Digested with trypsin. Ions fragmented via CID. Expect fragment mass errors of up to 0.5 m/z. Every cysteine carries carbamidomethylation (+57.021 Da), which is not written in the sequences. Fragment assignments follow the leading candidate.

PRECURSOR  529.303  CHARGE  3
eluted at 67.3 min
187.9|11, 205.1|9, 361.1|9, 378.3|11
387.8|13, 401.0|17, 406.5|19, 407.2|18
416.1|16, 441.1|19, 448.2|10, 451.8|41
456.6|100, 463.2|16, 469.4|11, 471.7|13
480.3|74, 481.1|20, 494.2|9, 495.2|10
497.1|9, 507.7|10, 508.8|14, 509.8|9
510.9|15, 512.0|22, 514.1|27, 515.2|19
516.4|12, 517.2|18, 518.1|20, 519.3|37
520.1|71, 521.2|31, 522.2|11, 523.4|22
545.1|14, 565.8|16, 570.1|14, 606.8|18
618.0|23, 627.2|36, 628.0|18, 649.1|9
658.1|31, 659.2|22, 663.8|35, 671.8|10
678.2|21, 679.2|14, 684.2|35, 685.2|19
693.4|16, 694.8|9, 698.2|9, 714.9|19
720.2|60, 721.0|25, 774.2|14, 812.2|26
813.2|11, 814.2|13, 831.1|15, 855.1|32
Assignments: 378.3 = y7++; 387.8 = b7++; 401.0 = b4; 406.5 = y8++; 416.1 = b8++; 451.8 = b9++; 480.3 = y9++; 508.8 = b10++; 514.1 = b5; 523.4 = precursor-H2O+++; 565.8 = b11++; 570.1 = y5; 627.2 = b6; 628.0 = b6 isotope; 658.1 = y12++; 663.8 = b13++; 684.2 = y6; 685.2 = y6 isotope; 693.4 = y13++; 720.2 = b14++
Sequences that fit:
1. VTAELLFGANNPVLK, probability 99%
PTMs: none
Molecular formula: C73H120N18O21
Matched intensity: 39%
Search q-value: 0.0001
Neutral mass: 1584.887 Da